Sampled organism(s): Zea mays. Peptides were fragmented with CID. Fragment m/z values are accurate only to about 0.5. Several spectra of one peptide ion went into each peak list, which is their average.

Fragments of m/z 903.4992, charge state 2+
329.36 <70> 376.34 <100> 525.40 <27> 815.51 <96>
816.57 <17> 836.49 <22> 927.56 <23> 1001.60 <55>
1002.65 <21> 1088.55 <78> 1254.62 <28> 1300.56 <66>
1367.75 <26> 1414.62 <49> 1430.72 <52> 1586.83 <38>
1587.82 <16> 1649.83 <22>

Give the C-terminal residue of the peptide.
That is lysine (K).

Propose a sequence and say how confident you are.
[+229.1629]-VLM[+15.9949]ESWYYLK[+229.1629]
Posterior probability: 0.99
Not ruled out: none

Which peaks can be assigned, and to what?
m/z 329.36: b1+
m/z 376.34: y1+
m/z 815.51: y4+
m/z 816.57: y4+ M+1
m/z 1001.60: y5+
m/z 1002.65: y5+ M+1
m/z 1088.55: y6+
m/z 1430.72: b9+

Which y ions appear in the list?
y1, y4, y5 and y6.